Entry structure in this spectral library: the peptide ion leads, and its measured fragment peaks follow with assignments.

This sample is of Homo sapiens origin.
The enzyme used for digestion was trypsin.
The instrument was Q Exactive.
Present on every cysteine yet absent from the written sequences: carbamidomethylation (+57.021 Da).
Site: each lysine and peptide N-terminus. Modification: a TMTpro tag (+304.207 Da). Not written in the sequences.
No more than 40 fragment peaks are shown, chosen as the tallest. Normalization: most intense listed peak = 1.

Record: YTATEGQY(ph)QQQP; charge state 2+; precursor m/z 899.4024
368.156;0.07
372.091;0.14
426.724;0.08
468.275;0.18 [b1+]
483.126;0.10
500.148;0.10
540.148;0.07
557.175;0.08 [internal GQY(ph)Q]
569.324;0.15 [b2+]
611.185;0.06
640.361;0.34 [b3+]
640.778;0.14
649.784;0.34
685.232;0.06
704.806;0.07
713.315;0.07
723.399;0.06 [b4-H2O+]
741.409;0.40 [b4+]
768.835;0.16
777.842;0.38
796.264;0.06
813.289;0.09
832.863;0.23
841.871;0.64
850.900;0.18
852.441;0.13 [b5-H2O+]
870.451;0.97 [b5+]
927.473;0.33 [b6+]
944.501;0.09
1027.537;0.12 [a7+]
1037.521;0.12 [b7-H2O+]
1055.531;1.00 [b7+]
1204.519;0.06
1280.547;0.14 [b8-H2O+]
1298.560;0.89 [b8+]
1398.624;0.09 [a9+]
1408.605;0.10 [b9-H2O+]
1426.618;0.73 [b9+]
1536.666;0.06 [b10-H2O+]
1554.676;0.50 [b10+]
Match probability: 99%

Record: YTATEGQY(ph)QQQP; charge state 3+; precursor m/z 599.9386
257.125;0.11 [internal QQ]
362.200;0.19
372.092;0.22 [internal QY(ph)]
426.721;0.21
468.277;0.36 [b1+]
483.126;0.17
490.292;0.48
500.153;0.11 [internal QY(ph)Q]
519.264;0.18
540.147;0.14
551.315;0.16 [b2-H2O+]
557.174;0.16 [internal GQY(ph)Q]
569.324;0.47 [b2+]
611.185;0.10
618.593;0.23
618.844;0.18
628.211;0.11 [internal QY(ph)QQ]
640.361;1.00 [b3+]
640.778;0.25
649.784;0.18
655.353;0.11
668.207;0.11
685.231;0.12
695.718;0.10
701.721;0.37
703.639;0.15
723.398;0.50 [b4-H2O+]
737.867;0.19
741.409;0.66 [b4+]
744.732;0.14
777.842;0.15
796.267;0.13
813.289;0.16
852.442;0.21 [b5-H2O+]
870.451;0.83 [b5+]
927.471;0.29 [b6+]
974.519;0.19
1037.522;0.13 [b7-H2O+]
1055.531;0.46 [b7+]
1298.557;0.26 [b8+]
Match probability: 99%